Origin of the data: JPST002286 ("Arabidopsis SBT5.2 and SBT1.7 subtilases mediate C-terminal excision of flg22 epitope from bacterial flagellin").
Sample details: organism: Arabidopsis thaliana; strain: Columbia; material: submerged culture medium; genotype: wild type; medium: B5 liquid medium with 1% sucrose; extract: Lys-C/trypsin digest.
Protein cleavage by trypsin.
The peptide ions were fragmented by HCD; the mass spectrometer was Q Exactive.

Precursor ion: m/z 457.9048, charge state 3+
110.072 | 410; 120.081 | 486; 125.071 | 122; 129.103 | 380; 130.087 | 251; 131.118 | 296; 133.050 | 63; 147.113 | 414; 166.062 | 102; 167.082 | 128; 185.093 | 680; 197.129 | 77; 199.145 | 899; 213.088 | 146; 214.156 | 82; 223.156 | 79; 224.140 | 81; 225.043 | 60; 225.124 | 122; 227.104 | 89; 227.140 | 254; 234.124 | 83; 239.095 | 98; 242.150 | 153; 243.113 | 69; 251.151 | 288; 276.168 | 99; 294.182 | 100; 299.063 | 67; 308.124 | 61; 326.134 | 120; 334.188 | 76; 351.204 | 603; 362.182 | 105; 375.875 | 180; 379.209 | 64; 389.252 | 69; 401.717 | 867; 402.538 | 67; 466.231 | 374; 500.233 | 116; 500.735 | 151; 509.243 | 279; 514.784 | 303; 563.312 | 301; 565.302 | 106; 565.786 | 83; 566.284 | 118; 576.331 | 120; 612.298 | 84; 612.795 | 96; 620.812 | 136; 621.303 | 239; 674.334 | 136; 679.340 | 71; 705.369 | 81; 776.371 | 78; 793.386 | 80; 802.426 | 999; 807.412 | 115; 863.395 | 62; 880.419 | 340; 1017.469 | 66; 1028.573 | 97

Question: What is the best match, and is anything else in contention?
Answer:
1. LQLHSNNVDGFK (0.99)

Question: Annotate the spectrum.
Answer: 110.072 immonium H, 120.081 immonium F, 129.103 y1-H2O+, 130.087 y1-NH3+, 147.113 y1+, 214.156 a2+, 224.140 b2-H2O+, 225.124 b2-NH3+, 242.150 b2+, 294.182 y2+, 351.204 y3+, 379.209 internal QLH, 466.231 y4+, 500.233 y9-H2O++, 509.243 y9++, 565.302 y5+, 565.786 y10++, 620.812 y11-H2O++, 621.303 y11-NH3++, 679.340 y6+, 793.386 y7+, 807.412 b7+, 863.395 y8-NH3+, 880.419 y8+, 1017.469 y9+

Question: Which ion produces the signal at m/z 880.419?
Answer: The ion y8+ accounts for m/z 880.419: the last 8 residues (SNNVDGFK), charge 1+.